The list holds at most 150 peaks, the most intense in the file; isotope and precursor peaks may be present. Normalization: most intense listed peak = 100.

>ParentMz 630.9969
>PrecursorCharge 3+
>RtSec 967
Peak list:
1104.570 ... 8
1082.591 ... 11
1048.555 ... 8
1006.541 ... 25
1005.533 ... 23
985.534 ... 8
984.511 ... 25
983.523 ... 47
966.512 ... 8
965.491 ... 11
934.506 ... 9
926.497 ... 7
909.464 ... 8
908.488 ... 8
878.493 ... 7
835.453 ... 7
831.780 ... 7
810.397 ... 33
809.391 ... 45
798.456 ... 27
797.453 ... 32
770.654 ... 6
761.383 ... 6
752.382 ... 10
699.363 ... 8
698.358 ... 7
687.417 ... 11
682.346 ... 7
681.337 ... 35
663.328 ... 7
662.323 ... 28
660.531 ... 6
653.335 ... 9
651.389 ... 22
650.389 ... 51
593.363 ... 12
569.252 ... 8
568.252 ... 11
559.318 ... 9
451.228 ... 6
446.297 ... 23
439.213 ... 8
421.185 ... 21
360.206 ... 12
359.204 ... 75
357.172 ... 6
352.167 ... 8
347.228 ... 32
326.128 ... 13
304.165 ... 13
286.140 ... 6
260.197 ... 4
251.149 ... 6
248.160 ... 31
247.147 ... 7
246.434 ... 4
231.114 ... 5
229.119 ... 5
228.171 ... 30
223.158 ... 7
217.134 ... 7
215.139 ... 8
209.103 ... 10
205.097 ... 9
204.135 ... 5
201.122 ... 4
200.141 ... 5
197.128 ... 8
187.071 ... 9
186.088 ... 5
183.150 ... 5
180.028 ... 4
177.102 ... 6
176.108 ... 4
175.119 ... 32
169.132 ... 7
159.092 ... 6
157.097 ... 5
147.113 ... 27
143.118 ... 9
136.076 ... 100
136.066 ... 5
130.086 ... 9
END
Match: FPAHDLQVGEFGFVVTK (99%)
Error: +0.7 ppm
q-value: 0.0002
Protein: Plasminogen-binding protein PgbA (pgbA, O25249)
Location: 41-57
Protein's organism: Helicobacter pylori
Neutral mass: 1889.969 Da
Order taken from the database: F1-D5
What each peak is: y1 = 147.113 | y2 = 248.160 | y3 = 347.228 | y4 = 446.297 | y5 = 593.363 | y6 = 650.389 | y7 = 797.453 | y8 = 926.497 | y9 = 983.523 | y10 = 1082.591 | b5 = 568.252 | b6 = 681.337 | b7 = 809.391 | b9 = 965.491 | y1-NH3 = 130.086 | y4-NH3²⁺ = 215.139 | y8-NH3 = 909.464 | a2 = 217.134 | a6 = 653.335 | int. VGE = 286.140 | int. GFV = 304.165 | int. FGF = 352.167 | int. DLQ = 357.172 | int. PAHD = 421.185 | int. FGFV = 451.228 | int. PAHDLQ = 662.323 | b5 13C = 569.252 | y6 13C = 651.389 | int. PAHDLQ 13C = 663.328 | b6 13C = 682.346 | y7 13C = 798.456 | b7 13C = 810.397 | y9 13C = 984.511

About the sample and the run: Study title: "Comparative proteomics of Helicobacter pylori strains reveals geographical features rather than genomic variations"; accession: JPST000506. Sample details: organism: Helicobacter pylori. Protein cleavage by trypsin.